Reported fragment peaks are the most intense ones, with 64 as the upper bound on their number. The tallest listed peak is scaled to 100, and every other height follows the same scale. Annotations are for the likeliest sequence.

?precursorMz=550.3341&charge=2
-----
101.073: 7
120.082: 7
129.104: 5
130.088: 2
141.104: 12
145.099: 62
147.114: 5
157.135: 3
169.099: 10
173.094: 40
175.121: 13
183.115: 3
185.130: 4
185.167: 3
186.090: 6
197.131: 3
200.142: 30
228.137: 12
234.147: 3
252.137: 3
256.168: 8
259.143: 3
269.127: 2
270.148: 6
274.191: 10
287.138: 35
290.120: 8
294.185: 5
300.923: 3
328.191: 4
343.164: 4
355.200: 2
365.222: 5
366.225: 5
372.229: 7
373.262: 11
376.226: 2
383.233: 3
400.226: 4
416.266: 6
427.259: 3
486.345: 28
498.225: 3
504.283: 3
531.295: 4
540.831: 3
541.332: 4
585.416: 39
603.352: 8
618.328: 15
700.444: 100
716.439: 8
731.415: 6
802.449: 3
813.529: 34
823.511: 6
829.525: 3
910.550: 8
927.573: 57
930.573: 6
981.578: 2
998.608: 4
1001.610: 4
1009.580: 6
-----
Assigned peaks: 175.121 (y1), 274.191 (y2), 373.262 (y3), 486.345 (y4), 585.416 (y5), 700.444 (y6), 813.529 (y7), 927.573 (y8), 998.608 (y9), 173.094 (b2), 287.138 (b3), 400.226 (b4), 910.550 (y8-NH3), 981.578 (y9-NH3), 269.127 (b3-H2O), 498.225 (b5-NH3), 145.099 (a2), 259.143 (a3), 372.229 (a4), 541.332 (prec-H2O^2), 186.090 (internal-AN), 200.142 (internal-NI-CO), 228.137 (internal-NI), 328.191 (internal-IDV), 343.164 (internal-NID), 427.259 (internal-DVLV)
Rank 1: TANIDVLVVR (confidence 99%)
PTMs: none
Elemental formula: C48H86N14O15
Share of listed intensity explained: 73%
Source protein: Universal stress protein (KII88_08655, A0AB35G1F1)
Location: 137-146
Measured neutral mass: 1098.654 Da
Stretches of unproven order: none

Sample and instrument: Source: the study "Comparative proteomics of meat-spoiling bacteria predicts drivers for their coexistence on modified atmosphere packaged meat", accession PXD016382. Conditions of this sample: material: bacterial cells; medium: meat simulation medium; time: exponential growth phase. Proteins were subjected to digestion with trypsin. Instrument: Q Exactive HF-X (fragmentation by HCD).